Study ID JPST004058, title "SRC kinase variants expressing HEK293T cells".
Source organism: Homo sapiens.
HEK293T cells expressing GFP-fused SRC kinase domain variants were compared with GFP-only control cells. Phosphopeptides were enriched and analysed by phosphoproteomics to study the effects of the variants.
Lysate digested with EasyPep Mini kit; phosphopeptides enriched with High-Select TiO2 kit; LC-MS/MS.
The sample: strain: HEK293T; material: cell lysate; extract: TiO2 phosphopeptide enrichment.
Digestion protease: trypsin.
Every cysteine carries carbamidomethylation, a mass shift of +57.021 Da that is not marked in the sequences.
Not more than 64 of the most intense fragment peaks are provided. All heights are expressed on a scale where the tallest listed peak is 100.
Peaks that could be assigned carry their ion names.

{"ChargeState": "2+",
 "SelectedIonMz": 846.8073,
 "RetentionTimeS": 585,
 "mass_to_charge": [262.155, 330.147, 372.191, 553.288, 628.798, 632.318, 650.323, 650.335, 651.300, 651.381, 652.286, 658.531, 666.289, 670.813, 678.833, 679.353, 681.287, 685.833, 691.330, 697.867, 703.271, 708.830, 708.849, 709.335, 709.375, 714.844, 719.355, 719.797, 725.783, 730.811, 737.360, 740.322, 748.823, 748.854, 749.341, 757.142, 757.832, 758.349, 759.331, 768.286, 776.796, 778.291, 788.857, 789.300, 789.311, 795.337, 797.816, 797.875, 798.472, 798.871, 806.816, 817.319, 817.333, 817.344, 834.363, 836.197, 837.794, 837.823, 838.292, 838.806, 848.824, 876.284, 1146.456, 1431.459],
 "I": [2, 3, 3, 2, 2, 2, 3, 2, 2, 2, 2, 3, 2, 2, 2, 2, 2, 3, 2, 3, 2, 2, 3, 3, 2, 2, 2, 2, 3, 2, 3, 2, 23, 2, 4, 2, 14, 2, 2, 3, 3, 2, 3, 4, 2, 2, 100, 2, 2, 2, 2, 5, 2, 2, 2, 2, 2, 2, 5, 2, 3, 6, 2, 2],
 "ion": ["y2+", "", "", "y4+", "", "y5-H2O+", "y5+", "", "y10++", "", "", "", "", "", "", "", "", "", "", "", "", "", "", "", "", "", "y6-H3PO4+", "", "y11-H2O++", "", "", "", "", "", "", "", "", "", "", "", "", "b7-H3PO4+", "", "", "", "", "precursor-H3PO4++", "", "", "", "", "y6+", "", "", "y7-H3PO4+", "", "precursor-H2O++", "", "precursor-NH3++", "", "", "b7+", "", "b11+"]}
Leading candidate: S(ph)GS(ph)RGRDS(ph)PYQSR
Certainty: 40%
Observed mass: 1691.600 Da